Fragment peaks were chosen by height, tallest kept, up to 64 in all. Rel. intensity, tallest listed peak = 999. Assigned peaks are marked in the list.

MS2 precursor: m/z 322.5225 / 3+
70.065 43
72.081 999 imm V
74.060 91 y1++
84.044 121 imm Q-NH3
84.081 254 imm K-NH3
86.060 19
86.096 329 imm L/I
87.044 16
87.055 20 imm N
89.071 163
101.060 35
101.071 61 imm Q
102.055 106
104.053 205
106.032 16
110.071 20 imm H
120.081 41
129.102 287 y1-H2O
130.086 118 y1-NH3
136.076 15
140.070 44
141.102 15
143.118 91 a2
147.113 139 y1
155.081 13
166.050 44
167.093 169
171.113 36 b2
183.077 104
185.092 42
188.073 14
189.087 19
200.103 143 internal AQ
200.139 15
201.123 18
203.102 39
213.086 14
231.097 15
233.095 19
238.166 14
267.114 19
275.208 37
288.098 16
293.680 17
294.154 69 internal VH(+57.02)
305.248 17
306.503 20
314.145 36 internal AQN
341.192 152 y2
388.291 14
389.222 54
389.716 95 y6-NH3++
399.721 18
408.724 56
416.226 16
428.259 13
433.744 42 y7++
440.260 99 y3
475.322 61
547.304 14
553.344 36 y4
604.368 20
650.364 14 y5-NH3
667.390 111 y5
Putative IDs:
- VAQNIVH(+57.02)K, 0.90
Modifications: carbamidomethylation on H7
Formula: C42H72N14O12
Monoisotopic mass: 964.5454 Da
Backbone bonds with an ion: 7 of 7
Observed mass: 964.546 Da
Stretches of unproven order: none

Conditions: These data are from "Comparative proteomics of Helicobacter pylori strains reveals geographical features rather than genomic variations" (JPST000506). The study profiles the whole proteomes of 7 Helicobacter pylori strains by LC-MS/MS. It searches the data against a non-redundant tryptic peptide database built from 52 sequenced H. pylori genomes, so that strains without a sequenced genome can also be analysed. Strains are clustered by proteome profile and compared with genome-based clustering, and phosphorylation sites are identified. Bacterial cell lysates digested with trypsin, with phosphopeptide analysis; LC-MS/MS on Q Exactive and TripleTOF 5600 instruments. Sample details: organism: Helicobacter pylori. Proteolytic enzyme: trypsin.